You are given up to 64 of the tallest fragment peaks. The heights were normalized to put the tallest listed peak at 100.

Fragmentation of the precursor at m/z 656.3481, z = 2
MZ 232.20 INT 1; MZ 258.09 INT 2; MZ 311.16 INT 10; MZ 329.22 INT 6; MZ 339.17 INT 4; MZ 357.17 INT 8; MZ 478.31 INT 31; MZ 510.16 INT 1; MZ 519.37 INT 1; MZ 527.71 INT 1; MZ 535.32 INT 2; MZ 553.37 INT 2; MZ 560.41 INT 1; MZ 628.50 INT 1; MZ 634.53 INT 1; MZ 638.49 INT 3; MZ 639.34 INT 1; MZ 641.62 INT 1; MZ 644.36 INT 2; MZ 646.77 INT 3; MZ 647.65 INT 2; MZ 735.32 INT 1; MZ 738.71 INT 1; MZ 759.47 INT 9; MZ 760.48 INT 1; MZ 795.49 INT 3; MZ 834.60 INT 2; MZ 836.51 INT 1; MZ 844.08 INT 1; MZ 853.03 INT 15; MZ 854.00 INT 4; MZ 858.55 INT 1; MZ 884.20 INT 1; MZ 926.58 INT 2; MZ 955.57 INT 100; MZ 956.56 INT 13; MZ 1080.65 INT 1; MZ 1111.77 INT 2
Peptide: EAGVPVGDELIGR (99%)
Modified residues: none | Calculated mass: 1310.6830 Da | Precursor error: -1.1 ppm | Backbone bonds with an ion: 3 of 12 | Protein: ATP synthase subunit alpha (atpA, A0A1M6DXS7) | Residues: 185-197
Assignments:
- y(2), 232.20
- y(7), 759.47
- y(9), 955.57
- y(9)(2+), 478.31
- b(4), 357.17
- b(6), 553.37
- b(11), 1080.65
- b(4)-H2O, 339.17
- a(4), 329.22
- y(7) 13C, 760.48
- y(9) 13C, 956.56

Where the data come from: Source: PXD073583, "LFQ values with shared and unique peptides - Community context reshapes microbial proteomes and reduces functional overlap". The enzyme used for digestion was trypsin. Fragmentation method: CID. Low-resolution MS/MS; allow 0.5 m/z on fragment masses.